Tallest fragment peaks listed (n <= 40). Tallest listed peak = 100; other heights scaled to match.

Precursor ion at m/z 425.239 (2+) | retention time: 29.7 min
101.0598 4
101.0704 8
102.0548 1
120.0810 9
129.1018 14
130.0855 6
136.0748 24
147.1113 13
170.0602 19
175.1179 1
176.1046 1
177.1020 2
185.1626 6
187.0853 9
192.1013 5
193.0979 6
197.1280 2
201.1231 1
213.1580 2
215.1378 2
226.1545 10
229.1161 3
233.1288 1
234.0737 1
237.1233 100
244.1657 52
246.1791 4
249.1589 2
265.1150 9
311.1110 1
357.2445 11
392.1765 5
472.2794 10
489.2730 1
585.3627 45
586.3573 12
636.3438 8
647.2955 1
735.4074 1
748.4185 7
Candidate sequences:
  TYLN(deam)LPK (confidence 0.99)
Chemical formula: C40H64N8O12 | Calculated mass: 848.4644 Da | Backbone bonds with an ion: 6 of 6 | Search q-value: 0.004 | Protein's organism: Bacillus subtilis | Precursor neutral mass: 848.463 Da
Assigned peaks:
- 147.11: y1 +K
- 244.17: y2 +P
- 357.24: y3 +L
- 472.28: y4 +N(deam)
- 585.36: y5 +L
- 748.42: y6 +Y
- 265.12: b2 +TY
- 129.10: y1-H2O
- 130.09: y1-NH3
- 226.15: y2-H2O
- 237.12: a2
- 201.12: LN(deam)-CO internal
- 229.12: LN(deam) internal
- 392.18: YLN(deam) internal
- 136.07: immonium Y

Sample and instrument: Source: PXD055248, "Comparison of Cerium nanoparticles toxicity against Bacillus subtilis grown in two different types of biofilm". This one is from Bacillus subtilis. Recorded for this sample: strain: NCIB3610. Protein cleavage by trypsin. Instrument for these spectra: Q Exactive.